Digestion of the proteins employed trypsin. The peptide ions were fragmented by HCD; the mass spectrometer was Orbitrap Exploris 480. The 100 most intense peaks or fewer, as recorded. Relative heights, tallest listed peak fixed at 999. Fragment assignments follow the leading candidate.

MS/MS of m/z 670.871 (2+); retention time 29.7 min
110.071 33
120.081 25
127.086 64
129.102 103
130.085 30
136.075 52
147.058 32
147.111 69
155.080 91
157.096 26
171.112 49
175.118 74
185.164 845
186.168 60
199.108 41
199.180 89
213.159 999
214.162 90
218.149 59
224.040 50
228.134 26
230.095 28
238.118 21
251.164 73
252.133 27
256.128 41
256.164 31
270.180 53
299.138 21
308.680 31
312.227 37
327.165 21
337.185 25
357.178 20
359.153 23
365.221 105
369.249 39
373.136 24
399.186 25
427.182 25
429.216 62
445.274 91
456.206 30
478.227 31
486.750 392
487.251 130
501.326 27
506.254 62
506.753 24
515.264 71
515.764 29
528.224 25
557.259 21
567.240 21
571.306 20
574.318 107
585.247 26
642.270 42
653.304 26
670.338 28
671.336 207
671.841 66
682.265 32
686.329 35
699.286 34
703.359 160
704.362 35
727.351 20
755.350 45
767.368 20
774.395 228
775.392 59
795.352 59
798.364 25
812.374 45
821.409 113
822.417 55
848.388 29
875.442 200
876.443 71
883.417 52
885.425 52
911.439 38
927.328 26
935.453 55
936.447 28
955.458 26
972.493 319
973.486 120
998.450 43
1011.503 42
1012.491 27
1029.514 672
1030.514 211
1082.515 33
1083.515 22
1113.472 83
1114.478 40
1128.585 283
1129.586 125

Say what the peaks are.
y1 147.111, y2 218.149, y4 445.274, y5 574.318, y6 703.359, y7 774.395, y8 875.442, y9 972.493, y9(2+) 486.750, y10 1029.514, y10(2+) 515.264, y11 1128.585, b2 213.159, b3 312.227, b4 369.249, y1-18 129.102, y1-17 130.085, y6-17 686.329, y8-18(2+) 429.216, y9-17 955.458, y10-18 1011.503, y10-17 1012.491, y10-18(2+) 506.254, a2 185.164, internal-GP-28 127.086, internal-GP 155.080, internal-VG 157.096, internal-PT-28 171.112, internal-PT 199.108, internal-NI 228.134, internal-GPT-18 238.118, internal-GPT 256.128, internal-LVG 270.180, internal-GPTA 327.165, internal-EEN 373.136, internal-PTAE 399.186, internal-PTAEE 528.224, internal-PTAEEN 642.270, a2 13C 186.168, b2 13C 214.162, y9(2+) 13C 487.251, y10-18(2+) 13C 506.753, y10(2+) 13C 515.764, y6 13C 704.362, y7 13C 775.392, y8 13C 876.443, y10 13C 1030.514, y11 13C 1129.586

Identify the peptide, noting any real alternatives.
VLVGPTAEENIAK - secure

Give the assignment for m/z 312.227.
m/z 312.227 = b3; the first 3 residues (VLV), charge 1+.

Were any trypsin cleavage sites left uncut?
No missed cleavages.

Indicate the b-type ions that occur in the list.
b2, b3 and b4.